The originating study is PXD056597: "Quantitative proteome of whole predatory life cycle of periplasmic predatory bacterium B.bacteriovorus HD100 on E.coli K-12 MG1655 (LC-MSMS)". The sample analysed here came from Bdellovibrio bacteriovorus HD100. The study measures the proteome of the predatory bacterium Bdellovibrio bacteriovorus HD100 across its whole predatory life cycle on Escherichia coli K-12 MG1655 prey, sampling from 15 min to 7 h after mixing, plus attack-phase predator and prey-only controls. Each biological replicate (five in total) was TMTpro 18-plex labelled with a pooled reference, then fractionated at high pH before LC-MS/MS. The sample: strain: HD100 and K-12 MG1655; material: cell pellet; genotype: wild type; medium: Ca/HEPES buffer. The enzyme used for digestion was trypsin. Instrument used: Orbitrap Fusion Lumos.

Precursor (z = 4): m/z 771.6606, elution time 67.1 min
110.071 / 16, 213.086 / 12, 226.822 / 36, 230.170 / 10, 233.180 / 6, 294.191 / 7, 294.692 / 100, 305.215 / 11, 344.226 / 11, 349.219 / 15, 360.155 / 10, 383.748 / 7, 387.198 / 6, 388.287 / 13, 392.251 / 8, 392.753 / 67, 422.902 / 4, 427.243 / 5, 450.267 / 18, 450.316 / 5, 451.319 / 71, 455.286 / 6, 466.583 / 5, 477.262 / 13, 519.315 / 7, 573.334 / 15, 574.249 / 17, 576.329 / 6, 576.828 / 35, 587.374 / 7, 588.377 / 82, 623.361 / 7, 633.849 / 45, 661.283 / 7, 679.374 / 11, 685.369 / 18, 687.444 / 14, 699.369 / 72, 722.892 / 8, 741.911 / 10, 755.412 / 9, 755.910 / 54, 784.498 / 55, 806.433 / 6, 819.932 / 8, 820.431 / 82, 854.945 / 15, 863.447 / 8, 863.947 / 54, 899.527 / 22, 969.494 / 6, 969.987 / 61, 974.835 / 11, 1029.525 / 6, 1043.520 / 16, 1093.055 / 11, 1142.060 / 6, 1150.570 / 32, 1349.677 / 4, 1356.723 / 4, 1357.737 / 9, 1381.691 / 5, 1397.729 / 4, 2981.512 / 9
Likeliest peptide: [TMTpro]-GDK[TMTpro]QDNMIESPDFVDPVHK[TMTpro] (secure, 99%)
PTMs: a TMTpro tag on the N-terminus, a TMTpro tag on K3 and a TMTpro tag on K19
Molecular formula: C117[13C]21H218N28[15N]6O42S
Calculated mass: 3082.6215 Da
Precursor error: -2.7 ppm
Share of listed intensity explained: 80%
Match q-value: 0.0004
Protein: Putative membrane protein (Bd0152, Q6MRD6)
Organism: Bdellovibrio bacteriovorus
What each peak is:
  110.071 imm. H
  213.086 int. PD
  294.692 y2++
  305.215 cleaved tag
  344.226 y3++
  360.155 int. PDF
  392.753 y4++
  450.267 y5++
  451.319 y1
  455.286 b3++
  477.262 b2
  519.315 b4++
  573.334 y7++
  574.249 int. PDFVD
  576.828 b5++
  588.377 y2
  633.849 b6++
  679.374 y9++
  687.444 y3
  699.369 b7++
  722.892 y10++
  755.910 b8++
  784.498 y4
  820.431 b9++
  854.945 b10-H2O++
  863.947 b10++
  899.527 y5
  969.987 b12++
  1043.520 b13++
  1093.055 b14++
  1142.060 b15-NH3++
  1150.570 b15++
  1357.737 y9
  1397.729 b7